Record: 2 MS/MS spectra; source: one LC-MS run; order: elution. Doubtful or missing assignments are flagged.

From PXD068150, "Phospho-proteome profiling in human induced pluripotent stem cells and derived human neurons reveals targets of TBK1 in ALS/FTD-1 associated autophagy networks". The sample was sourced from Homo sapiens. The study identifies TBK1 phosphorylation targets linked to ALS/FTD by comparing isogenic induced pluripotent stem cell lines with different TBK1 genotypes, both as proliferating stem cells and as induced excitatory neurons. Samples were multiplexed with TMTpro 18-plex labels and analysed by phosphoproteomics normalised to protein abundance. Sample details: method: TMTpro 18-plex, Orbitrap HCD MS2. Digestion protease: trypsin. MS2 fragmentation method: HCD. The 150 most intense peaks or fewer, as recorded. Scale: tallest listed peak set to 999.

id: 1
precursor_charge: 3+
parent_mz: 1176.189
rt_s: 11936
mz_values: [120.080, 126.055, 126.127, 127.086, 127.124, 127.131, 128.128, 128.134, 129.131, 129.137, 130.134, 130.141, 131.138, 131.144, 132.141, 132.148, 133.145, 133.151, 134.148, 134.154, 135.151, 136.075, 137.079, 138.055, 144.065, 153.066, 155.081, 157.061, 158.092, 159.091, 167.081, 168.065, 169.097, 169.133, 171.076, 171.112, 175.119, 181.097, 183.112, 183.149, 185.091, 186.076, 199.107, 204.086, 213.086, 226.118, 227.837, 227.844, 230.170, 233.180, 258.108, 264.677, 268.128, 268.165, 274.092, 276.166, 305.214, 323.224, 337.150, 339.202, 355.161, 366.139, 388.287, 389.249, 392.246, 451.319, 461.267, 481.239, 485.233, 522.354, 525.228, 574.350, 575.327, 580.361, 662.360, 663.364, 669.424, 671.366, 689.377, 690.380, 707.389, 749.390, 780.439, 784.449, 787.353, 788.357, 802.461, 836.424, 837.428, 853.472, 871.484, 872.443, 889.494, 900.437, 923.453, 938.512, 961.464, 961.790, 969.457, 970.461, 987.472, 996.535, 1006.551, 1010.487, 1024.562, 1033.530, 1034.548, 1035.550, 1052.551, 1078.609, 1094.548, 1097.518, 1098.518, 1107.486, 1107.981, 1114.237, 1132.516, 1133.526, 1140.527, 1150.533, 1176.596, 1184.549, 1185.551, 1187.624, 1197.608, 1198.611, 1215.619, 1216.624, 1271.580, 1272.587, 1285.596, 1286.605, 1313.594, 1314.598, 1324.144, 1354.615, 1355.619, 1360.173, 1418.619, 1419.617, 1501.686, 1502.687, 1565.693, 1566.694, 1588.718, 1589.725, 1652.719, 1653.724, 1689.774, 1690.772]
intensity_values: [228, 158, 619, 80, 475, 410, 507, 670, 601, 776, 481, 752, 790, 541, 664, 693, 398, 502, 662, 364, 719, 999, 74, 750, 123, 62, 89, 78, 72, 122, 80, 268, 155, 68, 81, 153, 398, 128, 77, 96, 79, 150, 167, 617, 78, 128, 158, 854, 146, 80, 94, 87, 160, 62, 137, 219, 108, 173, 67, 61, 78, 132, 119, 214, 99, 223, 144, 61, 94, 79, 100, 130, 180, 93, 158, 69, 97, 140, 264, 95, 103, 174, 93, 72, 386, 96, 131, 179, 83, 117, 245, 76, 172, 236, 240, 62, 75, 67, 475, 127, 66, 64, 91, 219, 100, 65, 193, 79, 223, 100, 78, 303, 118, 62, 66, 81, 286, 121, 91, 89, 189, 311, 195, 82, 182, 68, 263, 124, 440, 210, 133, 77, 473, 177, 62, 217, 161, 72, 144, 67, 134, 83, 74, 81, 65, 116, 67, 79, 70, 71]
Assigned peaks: 175.119 -> y1 +R, 276.166 -> y2 +T, 389.249 -> y3 +L, 575.327 -> y4 +W, 662.360 -> y5 +S, 749.390 -> y6 +S, 836.424 -> y7 +S, 923.453 -> y8 +S, 1010.487 -> y9 +S, 1097.518 -> y10 +S, 1184.549 -> y11 +S, 1271.580 -> y12 +S, 1418.619 -> y13 +M[+15.9949], 1565.693 -> y14 +F, 1652.719 -> y15 +S, 392.246 -> b1 +[+304.2071]-S, 787.353 -> b4 +S[+79.9663]LD, 900.437 -> b5 +L, 987.472 -> b6 +S, 1150.533 -> b7 +Y, 1313.594 -> b8 +Y, 158.092 -> y1-17, 1354.615 -> y13-64, 1501.686 -> y14-64, 1588.718 -> y15-64, 1689.774 -> y16-64, 461.267 -> b2-98, 574.350 -> b3-98, 689.377 -> b4-98, 802.461 -> b5-98, 889.494 -> b6-98, 969.457 -> b6-18, 1052.551 -> b7-98, 1132.516 -> b7-18, 1215.619 -> b8-98, 872.443 -> a5, 1285.596 -> a8, 171.112 -> internal-PT-28, 181.097 -> internal-PT-18, 199.107 -> internal-PT, 120.080 -> imm(F), 136.075 -> imm(Y), 159.091 -> imm(W), 305.214 -> cleaved tag, 126.127 -> reporter ion, 127.124 -> reporter ion, 127.131 -> reporter ion, 128.128 -> reporter ion, 128.134 -> reporter ion, 129.131 -> reporter ion, 129.137 -> reporter ion, 130.134 -> reporter ion, 130.141 -> reporter ion, 131.138 -> reporter ion, 131.144 -> reporter ion, 132.141 -> reporter ion, 132.148 -> reporter ion, 133.145 -> reporter ion, 133.151 -> reporter ion, 134.148 -> reporter ion, 134.154 -> reporter ion, 135.151 -> reporter ion, 137.079 -> imm(Y) M+1, 663.364 -> y5 M+1, 690.380 -> b4-98 M+1, 788.357 -> b4 M+1, 837.428 -> y7 M+1, 970.461 -> b6-18 M+1, 1098.518 -> y10 M+1, 1133.526 -> b7-18 M+1, 1185.551 -> y11 M+1, 1216.624 -> b8-98 M+1, 1272.587 -> y12 M+1, 1286.605 -> a8 M+1, 1314.598 -> b8 M+1, 1355.619 -> y13-64 M+1, 1419.617 -> y13 M+1, 1502.687 -> y14-64 M+1, 1566.694 -> y14 M+1, 1589.725 -> y15-64 M+1, 1653.724 -> y15 M+1, 1690.772 -> y16-64 M+1
Best candidate: [+304.2071]-SS[+79.9663]LDLSYYPTSSSTSFM[+15.9949]SSSSSSSSWLTR picked at isotope +1, 0.98
Modified residues: a TMTpro tag on the N-terminus, phosphorylation on S2 and oxidation on M17
Elemental formula: C141[13C]7H227N34[15N]2O59PS
From protein: Emerin (EMD, P50402)
Precursor neutral mass: 3525.545 Da (M+1 peak)

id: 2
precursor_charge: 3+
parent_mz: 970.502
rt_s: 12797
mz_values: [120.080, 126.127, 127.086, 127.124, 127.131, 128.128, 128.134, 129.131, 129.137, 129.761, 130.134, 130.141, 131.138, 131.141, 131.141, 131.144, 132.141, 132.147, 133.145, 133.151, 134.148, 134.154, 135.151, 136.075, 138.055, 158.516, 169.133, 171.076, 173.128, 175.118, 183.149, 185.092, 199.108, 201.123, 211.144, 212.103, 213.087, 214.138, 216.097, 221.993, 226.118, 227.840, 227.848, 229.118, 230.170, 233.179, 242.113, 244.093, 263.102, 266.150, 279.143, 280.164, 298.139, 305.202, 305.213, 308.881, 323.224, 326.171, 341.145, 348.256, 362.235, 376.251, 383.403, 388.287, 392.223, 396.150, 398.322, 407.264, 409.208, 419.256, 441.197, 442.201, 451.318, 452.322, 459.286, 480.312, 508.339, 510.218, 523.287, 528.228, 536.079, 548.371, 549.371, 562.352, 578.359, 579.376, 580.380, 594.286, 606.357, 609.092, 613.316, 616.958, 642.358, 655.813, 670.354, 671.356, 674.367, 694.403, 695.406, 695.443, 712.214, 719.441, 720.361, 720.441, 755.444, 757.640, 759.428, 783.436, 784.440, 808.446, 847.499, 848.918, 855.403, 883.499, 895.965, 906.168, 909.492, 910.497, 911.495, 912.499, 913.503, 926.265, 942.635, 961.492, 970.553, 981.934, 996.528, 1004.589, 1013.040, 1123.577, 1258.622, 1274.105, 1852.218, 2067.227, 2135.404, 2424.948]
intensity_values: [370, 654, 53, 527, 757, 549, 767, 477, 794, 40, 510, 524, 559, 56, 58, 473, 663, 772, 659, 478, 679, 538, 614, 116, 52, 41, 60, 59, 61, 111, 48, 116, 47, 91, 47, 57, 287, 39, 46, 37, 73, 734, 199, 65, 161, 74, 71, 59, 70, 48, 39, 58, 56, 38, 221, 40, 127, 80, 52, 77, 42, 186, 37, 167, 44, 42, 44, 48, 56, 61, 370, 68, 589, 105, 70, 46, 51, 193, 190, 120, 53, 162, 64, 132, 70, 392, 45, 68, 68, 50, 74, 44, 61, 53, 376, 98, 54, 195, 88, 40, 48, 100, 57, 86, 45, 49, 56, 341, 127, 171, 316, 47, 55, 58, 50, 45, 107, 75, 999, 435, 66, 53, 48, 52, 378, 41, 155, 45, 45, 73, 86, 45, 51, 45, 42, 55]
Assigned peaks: 451.318 -> y1 +K[+304.2071], 579.376 -> y2 +Q, 694.403 -> y3 +N[+0.9840], 808.446 -> y4 +N, 909.492 -> y5 +T, 996.528 -> y6 +S, 1258.622 -> y8 +DF, 376.251 -> b1 +[+304.2071]-A, 523.287 -> b2 +M[+15.9949], 670.354 -> b3 +F, 783.436 -> b4 +L, 911.495 -> b5 +Q, 1123.577 -> b7 +PD, 562.352 -> y2-17, 459.286 -> b2-64, 606.357 -> b3-64, 719.441 -> b4-64, 847.499 -> b5-64, 348.256 -> a1, 642.358 -> a3, 755.444 -> a4, 883.499 -> a5, 326.171 -> internal-PDL, 341.145 -> internal-QPD, 441.197 -> internal-PDLD, 528.228 -> internal-PDLDS, 120.080 -> imm(F), 305.213 -> cleaved tag, 126.127 -> reporter ion, 127.124 -> reporter ion, 127.131 -> reporter ion, 128.128 -> reporter ion, 128.134 -> reporter ion, 129.131 -> reporter ion, 129.137 -> reporter ion, 130.134 -> reporter ion, 130.141 -> reporter ion, 131.138 -> reporter ion, 131.141 -> reporter ion, 131.141 -> reporter ion, 131.144 -> reporter ion, 132.141 -> reporter ion, 132.147 -> reporter ion, 133.145 -> reporter ion, 133.151 -> reporter ion, 134.148 -> reporter ion, 134.154 -> reporter ion, 135.151 -> reporter ion, 442.201 -> internal-PDLD M+1, 452.322 -> y1 M+1, 580.380 -> y2 M+1, 671.356 -> b3 M+1, 695.406 -> y3 M+1, 720.441 -> b4-64 M+1, 784.440 -> b4 M+1, 910.497 -> y5 M+1, 912.499 -> b5 M+1, 913.503 -> b5 M+2
Best candidate: [+304.2071]-AM[+15.9949]FLQPDLDSLVDFSTNN[+0.9840]QK[+304.2071] picked at isotope +1, 0.80
Precursor neutral mass: 2908.484 Da (M+1 peak)